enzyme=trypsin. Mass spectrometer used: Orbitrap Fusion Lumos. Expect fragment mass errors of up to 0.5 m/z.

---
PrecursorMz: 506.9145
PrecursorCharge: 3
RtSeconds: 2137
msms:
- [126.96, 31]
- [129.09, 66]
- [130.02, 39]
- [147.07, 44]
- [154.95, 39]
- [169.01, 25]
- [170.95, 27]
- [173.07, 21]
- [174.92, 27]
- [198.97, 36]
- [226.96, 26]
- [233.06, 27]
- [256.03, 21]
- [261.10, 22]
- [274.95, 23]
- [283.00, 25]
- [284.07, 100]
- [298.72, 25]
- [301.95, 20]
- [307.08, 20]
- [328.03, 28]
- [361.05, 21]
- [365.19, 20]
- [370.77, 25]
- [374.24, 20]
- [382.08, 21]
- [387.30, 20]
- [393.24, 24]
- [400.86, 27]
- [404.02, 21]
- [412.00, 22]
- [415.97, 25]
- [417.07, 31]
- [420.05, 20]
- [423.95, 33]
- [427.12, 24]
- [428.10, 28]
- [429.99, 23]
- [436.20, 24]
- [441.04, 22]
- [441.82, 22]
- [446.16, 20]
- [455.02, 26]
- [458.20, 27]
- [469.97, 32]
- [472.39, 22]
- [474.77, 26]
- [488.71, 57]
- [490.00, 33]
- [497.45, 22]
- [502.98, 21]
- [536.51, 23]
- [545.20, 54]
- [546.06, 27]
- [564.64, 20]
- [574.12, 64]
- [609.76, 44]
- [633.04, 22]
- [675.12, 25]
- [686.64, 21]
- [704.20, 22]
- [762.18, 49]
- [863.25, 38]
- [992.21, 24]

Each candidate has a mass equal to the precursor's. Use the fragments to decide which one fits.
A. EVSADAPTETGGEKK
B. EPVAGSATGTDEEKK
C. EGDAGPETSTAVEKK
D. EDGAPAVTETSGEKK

The answer is C. Matched fragment ions of the b and y series: 6 for A, 6 for B, 15 for C and 9 for D.

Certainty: 0.99
Peaks accounted for:
574.12 → y5
545.20 → y10^2
762.18 → y7
147.07 → y1
609.76 → y12^2
863.25 → y8
675.12 → y6
992.21 → y9
429.99 → b5
274.95 → y2
412.00 → b5-H2O
502.98 → y4
404.02 → y3
382.08 → y7^2
301.95 → b3